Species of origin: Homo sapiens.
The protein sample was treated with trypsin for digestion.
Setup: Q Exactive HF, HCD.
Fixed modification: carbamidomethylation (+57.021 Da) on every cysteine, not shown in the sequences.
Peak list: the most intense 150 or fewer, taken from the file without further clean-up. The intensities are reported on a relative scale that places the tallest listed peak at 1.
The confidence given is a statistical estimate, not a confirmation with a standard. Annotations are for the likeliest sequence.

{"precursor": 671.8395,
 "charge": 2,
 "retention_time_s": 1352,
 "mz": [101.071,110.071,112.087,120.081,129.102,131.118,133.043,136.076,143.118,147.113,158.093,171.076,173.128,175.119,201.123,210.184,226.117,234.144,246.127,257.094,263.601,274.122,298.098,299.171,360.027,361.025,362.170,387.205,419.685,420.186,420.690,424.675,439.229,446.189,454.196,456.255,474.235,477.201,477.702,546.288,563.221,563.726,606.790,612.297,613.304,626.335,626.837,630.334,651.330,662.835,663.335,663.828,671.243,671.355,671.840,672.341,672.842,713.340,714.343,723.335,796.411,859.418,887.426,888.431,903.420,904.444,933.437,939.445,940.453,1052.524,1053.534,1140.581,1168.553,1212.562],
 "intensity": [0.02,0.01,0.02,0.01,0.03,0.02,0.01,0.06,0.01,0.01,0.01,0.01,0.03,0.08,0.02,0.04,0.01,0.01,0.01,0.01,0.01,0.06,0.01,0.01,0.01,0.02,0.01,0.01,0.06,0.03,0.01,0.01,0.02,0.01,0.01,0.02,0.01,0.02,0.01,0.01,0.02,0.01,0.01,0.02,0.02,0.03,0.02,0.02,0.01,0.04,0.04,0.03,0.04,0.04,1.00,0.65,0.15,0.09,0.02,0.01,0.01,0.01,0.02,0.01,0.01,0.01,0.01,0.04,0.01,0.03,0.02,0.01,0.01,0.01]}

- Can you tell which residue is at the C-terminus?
  Arginine (R).

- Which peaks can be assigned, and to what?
  175.119 is y1; 456.255 is y4; 713.340 is y6; 274.122 is b2; 387.205 is b3; 474.235 is b4; 630.334 is b5; 887.426 is b7; 1168.553 is b10; 158.093 is y1-NH3; 439.229 is y4-NH3; 939.445 is y8-NH3; 1052.524 is y9-NH3; 1212.562 is y10-NH3; 606.790 is y10-NH3 2+; 246.127 is a2; 662.835 is prec-H2O 2+; 663.335 is prec-NH3 2+; 671.840 is prec 2+; 173.128 is int(LS-CO); 201.123 is int(LS); 112.087 is imm(R-NH3); 133.043 is imm(C(cam)); 672.341 is prec 2+ isotope; 672.842 is prec 2+ 2nd isotope; 714.343 is y6 isotope; 888.431 is b7 isotope; 940.453 is y8-NH3 isotope; 1053.534 is y9-NH3 isotope

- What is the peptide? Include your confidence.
  * LCLSRPCPPSR (99%)